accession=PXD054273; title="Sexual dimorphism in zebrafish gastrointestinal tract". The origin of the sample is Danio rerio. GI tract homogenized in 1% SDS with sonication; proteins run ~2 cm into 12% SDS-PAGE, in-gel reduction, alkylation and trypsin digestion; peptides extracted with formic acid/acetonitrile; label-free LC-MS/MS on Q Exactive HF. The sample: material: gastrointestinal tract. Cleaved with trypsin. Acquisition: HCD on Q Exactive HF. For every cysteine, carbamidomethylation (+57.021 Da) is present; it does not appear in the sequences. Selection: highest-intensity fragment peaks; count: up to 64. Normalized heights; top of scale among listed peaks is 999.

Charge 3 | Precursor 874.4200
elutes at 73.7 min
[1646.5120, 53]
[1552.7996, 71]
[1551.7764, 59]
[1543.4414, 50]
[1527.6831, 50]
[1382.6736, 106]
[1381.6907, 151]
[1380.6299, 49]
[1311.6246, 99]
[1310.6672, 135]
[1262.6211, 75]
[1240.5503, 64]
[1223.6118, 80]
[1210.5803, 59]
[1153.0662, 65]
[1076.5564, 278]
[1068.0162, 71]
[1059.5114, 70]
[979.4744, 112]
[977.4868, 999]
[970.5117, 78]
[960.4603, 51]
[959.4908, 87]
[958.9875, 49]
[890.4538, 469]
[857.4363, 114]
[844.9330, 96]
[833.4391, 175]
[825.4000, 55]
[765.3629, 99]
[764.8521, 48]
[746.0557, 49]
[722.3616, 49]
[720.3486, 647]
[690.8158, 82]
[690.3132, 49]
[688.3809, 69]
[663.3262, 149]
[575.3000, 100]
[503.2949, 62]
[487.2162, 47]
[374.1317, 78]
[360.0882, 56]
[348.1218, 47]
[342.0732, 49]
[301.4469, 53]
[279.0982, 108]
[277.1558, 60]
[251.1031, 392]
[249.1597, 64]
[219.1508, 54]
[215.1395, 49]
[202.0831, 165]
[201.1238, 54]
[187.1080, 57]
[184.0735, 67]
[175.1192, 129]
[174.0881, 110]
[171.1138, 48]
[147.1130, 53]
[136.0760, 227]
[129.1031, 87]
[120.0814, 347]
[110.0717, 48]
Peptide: NSDGIW[+31.9898]EVHGIASFVSGLGCNTIR - high
Mods: dioxidation on W6 | Elemental formula: C112H173N33O38S | Monoisotopic mass: 2620.2340 Da | Mass error: +1.6 ppm | Intensity explained: 64% | Bond coverage: 16 of 23 | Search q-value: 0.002 | From protein: Elastase 3 like isoform X1 (ela3l, A0A8M9QDY3) | Protein positions: 224-247 | Neutral mass: 2620.238 Da | Order not fixed by the main ion series: N1-S2, E7-V8, H9-I11, S13-F14, N21-I23
Matched peaks:
[1646.5120, 53] unassigned
[1552.7996, 71] unassigned
[1551.7764, 59] unassigned
[1543.4414, 50] unassigned
[1527.6831, 50] b14-H2O
[1382.6736, 106] unassigned
[1381.6907, 151] y13
[1380.6299, 49] b13-H2O
[1311.6246, 99] unassigned
[1310.6672, 135] y12
[1262.6211, 75] unassigned
[1240.5503, 64] unassigned
[1223.6118, 80] unassigned
[1210.5803, 59] y22++
[1153.0662, 65] y21++
[1076.5564, 278] y10
[1068.0162, 71] y19++
[1059.5114, 70] unassigned
[979.4744, 112] unassigned
[977.4868, 999] y9
[970.5117, 78] unassigned
[960.4603, 51] y9-NH3
[959.4908, 87] y18++ 13C
[958.9875, 49] y18++
[890.4538, 469] y8
[857.4363, 114] unassigned
[844.9330, 96] y16++
[833.4391, 175] y7
[825.4000, 55] unassigned
[765.3629, 99] unassigned
[764.8521, 48] unassigned
[746.0557, 49] unassigned
[722.3616, 49] unassigned
[720.3486, 647] y6
[690.8158, 82] b13-H2O++
[690.3132, 49] unassigned
[688.3809, 69] unassigned
[663.3262, 149] y5
[575.3000, 100] unassigned
[503.2949, 62] y4
[487.2162, 47] b5
[374.1317, 78] b4
[360.0882, 56] unassigned
[348.1218, 47] internal W[+31.9898]E
[342.0732, 49] unassigned
[301.4469, 53] unassigned
[279.0982, 108] unassigned
[277.1558, 60] unassigned
[251.1031, 392] unassigned
[249.1597, 64] unassigned
[219.1508, 54] unassigned
[215.1395, 49] internal TI
[202.0831, 165] b2
[201.1238, 54] unassigned
[187.1080, 57] internal VS
[184.0735, 67] b2-H2O
[175.1192, 129] y1
[174.0881, 110] a2
[171.1138, 48] internal GI
[147.1130, 53] unassigned
[136.0760, 227] unassigned
[129.1031, 87] unassigned
[120.0814, 347] imm. F
[110.0717, 48] imm. H